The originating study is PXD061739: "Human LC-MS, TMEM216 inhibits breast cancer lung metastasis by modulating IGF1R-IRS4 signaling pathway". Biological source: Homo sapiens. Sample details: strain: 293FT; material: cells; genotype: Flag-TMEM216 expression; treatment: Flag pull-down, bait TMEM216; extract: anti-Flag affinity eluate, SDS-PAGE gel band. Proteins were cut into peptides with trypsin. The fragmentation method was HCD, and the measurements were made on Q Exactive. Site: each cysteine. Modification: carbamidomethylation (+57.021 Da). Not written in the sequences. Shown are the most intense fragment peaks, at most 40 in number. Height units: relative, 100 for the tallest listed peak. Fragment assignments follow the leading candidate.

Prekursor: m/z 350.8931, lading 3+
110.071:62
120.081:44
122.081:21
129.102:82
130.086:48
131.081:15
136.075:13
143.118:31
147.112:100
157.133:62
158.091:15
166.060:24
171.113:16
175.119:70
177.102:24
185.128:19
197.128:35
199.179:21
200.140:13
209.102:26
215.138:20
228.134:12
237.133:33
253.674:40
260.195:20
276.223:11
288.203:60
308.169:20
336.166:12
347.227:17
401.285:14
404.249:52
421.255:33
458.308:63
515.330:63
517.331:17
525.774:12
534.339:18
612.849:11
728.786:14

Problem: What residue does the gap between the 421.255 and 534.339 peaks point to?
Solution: A residue mass of 113.084, that of leucine or isoleucine (L/I), matches the observed gap of 113.084.

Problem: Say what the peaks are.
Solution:
147.11  y1
260.20  y2
347.23  y3
404.25  y4
517.33  y5
421.26  b4
534.34  b5
129.10  y1-H2O
130.09  y1-NH3
308.17  int VHA
110.07  imm(H)

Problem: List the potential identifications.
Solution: LVHAIIGSLK (prob. 99%)